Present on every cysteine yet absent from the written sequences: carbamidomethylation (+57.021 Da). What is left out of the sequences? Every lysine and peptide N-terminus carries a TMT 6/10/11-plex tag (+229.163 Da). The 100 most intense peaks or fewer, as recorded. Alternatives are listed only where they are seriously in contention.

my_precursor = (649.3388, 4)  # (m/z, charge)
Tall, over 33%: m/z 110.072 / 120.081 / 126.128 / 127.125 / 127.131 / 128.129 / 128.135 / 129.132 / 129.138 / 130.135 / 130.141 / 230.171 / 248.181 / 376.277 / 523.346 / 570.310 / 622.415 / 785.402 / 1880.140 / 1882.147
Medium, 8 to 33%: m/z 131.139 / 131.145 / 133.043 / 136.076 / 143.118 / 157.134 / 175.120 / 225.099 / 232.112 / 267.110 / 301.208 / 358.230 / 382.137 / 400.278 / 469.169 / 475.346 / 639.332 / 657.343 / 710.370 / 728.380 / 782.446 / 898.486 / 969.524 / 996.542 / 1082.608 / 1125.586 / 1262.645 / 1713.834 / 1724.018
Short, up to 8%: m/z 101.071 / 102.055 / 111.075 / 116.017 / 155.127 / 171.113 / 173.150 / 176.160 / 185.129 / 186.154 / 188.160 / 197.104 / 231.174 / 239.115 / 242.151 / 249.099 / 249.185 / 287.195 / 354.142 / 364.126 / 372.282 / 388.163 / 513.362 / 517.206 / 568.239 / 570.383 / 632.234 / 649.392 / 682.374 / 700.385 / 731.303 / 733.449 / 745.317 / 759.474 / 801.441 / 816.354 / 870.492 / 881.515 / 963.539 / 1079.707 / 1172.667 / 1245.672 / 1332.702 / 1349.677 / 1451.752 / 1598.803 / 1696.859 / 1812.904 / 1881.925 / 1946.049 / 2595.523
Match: AGPDSAGIALYSHEDVCVFK
Probability correct: 99%
Modifications: only the fixed ones
Theoretical neutral mass: 2593.3252 Da
Mass error: +0.3 ppm
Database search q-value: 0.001
Protein: Histone-arginine methyltransferase CARM1 (CARM1, Q86X55)
Residues: 62-81
Organism: Homo sapiens
Observed mass: 2593.326 Da
Stretches of unproven order: P3-D4
Peak identities: 102.055 imm. E; 110.072 imm. H; 111.075 imm. H M+1; 120.081 imm. F; 126.128 tag reporter; 127.125 tag reporter; 127.131 tag reporter; 128.129 tag reporter; 128.135 tag reporter; 129.132 tag reporter; 129.138 tag reporter; 130.135 tag reporter; 130.141 tag reporter; 131.139 tag reporter; 131.145 tag reporter; 133.043 imm. C(cam); 136.076 imm. Y; 143.118 int GI-CO; 157.134 int IA-CO; 171.113 int GI; 185.129 int IA; 197.104 int SH-CO; 225.099 int SH; 230.171 whole tag; 231.174 whole tag M+1; 239.115 int HE-CO; 242.151 int AGI; 249.099 int HE-H2O; 267.110 int HE; 301.208 b1; 354.142 int SHE; 358.230 b2; 364.126 int HED-H2O; 376.277 y1; 382.137 int HED; 388.163 int YSH; 469.169 int SHED; 517.206 int YSHE; 523.346 y2; 570.310 b4; 622.415 y3; 639.332 b5-H2O; 657.343 b5; 700.385 a6; 710.370 b6-H2O; 728.380 b6; 782.446 y4; 785.402 b7; 870.492 a8; 881.515 y5; 898.486 b8; 969.524 b9; 996.542 y6; 1082.608 b10; 1125.586 y7; 1245.672 b11; 1262.645 y8; 1332.702 b12; 1349.677 y9; 1451.752 b13-H2O; 1598.803 b14; 1696.859 y12; 1713.834 b15; 1812.904 b16

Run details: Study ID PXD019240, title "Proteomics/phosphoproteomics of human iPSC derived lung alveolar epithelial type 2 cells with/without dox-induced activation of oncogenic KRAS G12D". Sampled organism(s): Homo sapiens. Recorded for this sample: strain: iPSC line with NKX2-1 GFP and SFTPC tdTomato reporters; material: iPSC-derived alveolar epithelial type 2 cells; genotype: doxycycline-inducible KRAS G12D in AAVS1; extract: whole proteome; tmt mix: doxycycline vs vehicle. The protease used was trypsin. MS instrument: Q Exactive HF-X. Where isotope peaks gave a fragment's charge, it was converted to its singly charged m/z.